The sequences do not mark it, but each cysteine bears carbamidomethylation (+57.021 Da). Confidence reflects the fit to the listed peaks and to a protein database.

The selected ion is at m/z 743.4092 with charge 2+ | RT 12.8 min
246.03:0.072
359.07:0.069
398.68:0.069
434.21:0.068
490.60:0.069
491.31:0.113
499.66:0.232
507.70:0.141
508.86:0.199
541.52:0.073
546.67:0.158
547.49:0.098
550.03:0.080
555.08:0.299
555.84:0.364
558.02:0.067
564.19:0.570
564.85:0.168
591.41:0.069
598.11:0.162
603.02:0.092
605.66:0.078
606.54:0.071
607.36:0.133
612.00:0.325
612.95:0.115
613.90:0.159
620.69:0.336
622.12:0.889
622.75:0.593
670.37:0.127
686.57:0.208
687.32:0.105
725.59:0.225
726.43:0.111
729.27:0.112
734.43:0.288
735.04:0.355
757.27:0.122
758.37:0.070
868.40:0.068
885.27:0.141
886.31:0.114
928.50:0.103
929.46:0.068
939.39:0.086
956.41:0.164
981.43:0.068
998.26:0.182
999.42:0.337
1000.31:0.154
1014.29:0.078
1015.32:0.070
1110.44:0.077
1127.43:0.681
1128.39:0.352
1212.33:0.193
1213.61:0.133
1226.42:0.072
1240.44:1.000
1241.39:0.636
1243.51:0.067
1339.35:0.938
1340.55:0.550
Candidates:
- IEGTEARGNAQIVK, 99%
PTMs: none
Formula: C62H108N20O22
Calculated monoisotopic mass: 1484.7947 Da
Cleavages seen: 9 of 13
Source protein: Elongation factor G (fusA, A0A2T5IP98)
Taxon: Trichococcus patagoniensis
Neutral mass: 1484.804 Da
Order taken from the database: I1-E2, G3-E5, G8-N9
Labelled peaks: 246.03 [y2 +VK]; 359.07 [y3 +I]; 558.02 [y5 +AQ]; 729.27 [y7 +GN]; 885.27 [y8 +R]; 956.41 [y9 +A]; 1243.51 [y12 +GTE]; 622.12 [y12^2+]; 757.27 [b7]; 928.50 [b9 +GN]; 999.42 [b10 +A]; 1127.43 [b11 +Q]; 564.19 [b11^2+]; 1240.44 [b12 +I]; 620.69 [b12^2+]; 1339.35 [b13 +V]; 670.37 [b13^2+]; 868.40 [y8-17]; 939.39 [y9-17]; 1226.42 [y12-17]; 981.43 [b10-18]; 1110.44 [b11-17]; 734.43 [p-18^2+]; 758.37 [b7 iso1]; 929.46 [b9 iso1]; 1000.31 [b10 iso1]; 1128.39 [b11 iso1]; 1241.39 [b12 iso1]; 1340.55 [b13 iso1]

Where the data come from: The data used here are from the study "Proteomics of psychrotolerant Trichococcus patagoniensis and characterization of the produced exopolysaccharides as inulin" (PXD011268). organism=Trichococcus patagoniensis. Peptides were generated by digestion with trypsin. Instrument and fragmentation method: LTQ Orbitrap, CID. Fragment masses are of low resolution, good to about 0.5 m/z.